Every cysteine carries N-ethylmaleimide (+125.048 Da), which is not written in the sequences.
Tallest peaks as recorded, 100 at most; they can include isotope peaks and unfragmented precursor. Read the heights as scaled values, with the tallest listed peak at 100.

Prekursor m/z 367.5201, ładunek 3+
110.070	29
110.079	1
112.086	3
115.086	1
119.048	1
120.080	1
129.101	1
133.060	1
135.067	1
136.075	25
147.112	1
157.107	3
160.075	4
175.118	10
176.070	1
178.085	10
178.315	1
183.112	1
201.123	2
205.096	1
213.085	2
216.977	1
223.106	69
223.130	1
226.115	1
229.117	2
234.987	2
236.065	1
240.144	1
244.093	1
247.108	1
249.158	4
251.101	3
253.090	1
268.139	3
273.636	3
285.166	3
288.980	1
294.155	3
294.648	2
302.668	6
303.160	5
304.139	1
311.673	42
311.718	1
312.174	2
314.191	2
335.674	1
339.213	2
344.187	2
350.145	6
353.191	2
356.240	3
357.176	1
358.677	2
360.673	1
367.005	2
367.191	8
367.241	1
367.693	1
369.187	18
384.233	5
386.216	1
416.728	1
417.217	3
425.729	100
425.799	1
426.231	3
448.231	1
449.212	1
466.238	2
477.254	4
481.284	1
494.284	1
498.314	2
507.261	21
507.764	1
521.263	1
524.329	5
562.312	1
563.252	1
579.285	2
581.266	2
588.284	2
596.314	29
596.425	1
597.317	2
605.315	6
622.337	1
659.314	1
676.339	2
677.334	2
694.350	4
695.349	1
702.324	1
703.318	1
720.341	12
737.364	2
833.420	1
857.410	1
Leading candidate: SYLDQYRR
Estimated probability: 0.99
Next best: nothing close
Mods: none
Elemental formula: C48H73N15O15
Theoretical neutral mass: 1099.5411 Da
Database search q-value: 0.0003
Stretches of unproven order: Y6-R7
Annotation: imm. R-NH3 = 112.086, imm. Y = 136.075, y1-H2O = 157.107, y1 = 175.118, int(LD-CO) = 201.123, a2 = 223.106, int(LD) = 229.117, int(DQ) = 244.093, b2 = 251.101, y4-NH3^2 = 303.160, y4^2 = 311.673, y4^2 isotope = 312.174, y2-NH3 = 314.191, int(LDQ) = 357.176, y5-NH3^2 = 360.673, y5^2 = 369.187, y6-H2O^2 = 416.728, y6-NH3^2 = 417.217, y6^2 = 425.729, y6^2 isotope = 426.231, int(QYR) = 448.231, y3-NH3 = 477.254, y3 = 494.284, y7^2 = 507.261, y7^2 isotope = 507.764, int(DQYR) = 563.252, y4-NH3 = 605.315, y4 = 622.337, y5-NH3 = 720.341, y5 = 737.364, y6-NH3 = 833.420

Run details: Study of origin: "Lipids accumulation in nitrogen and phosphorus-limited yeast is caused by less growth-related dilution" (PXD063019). The study's record names Yarrowia lipolytica and Rhodotorula toruloides. Recorded for this sample: strain: IFO0880; material: cells; method: label-free data-dependent acquisition, Orbitrap Fusion Lumos. The peptides result from digestion with trypsin. Precursor fragmentation: HCD.